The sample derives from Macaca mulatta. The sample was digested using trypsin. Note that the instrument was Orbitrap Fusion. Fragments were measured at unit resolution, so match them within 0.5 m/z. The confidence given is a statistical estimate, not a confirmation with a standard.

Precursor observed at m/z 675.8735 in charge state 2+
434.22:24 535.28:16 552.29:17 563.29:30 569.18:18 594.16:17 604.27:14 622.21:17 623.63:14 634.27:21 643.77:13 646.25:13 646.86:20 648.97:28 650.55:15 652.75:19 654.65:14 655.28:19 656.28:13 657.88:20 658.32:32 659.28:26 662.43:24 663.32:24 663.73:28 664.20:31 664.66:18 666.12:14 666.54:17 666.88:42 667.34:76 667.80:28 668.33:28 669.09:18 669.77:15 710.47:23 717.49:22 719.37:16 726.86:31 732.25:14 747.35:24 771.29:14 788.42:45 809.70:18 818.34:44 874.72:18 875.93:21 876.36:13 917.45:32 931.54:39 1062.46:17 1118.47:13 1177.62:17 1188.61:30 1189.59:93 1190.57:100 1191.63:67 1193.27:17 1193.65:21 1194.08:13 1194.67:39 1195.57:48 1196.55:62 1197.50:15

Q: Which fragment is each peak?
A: 604.27 -> y(5); 717.49 -> y(6); 788.42 -> y(7); 917.45 -> y(8); 434.22 -> b(1); 563.29 -> b(2); 634.27 -> b(3); 747.35 -> b(4); 818.34 -> b(5); 931.54 -> b(6); 1062.46 -> b(7); 535.28 -> a(2); 666.88 -> precursor-H2O^2

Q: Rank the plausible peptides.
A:
* (tmtpro)-EEALALMNR (0.99)

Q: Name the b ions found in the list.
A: b1, b2, b3, b4, b5, b6 and b7.

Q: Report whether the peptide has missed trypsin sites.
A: None present.

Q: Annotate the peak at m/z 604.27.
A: What appears at m/z 604.27 is y(5), namely the last 5 residues (ALMNR), charge 1+.

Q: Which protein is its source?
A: Pantetheinase (EGK_15340, G7MQC4), residues 47 to 55 (shared; other genes: 1).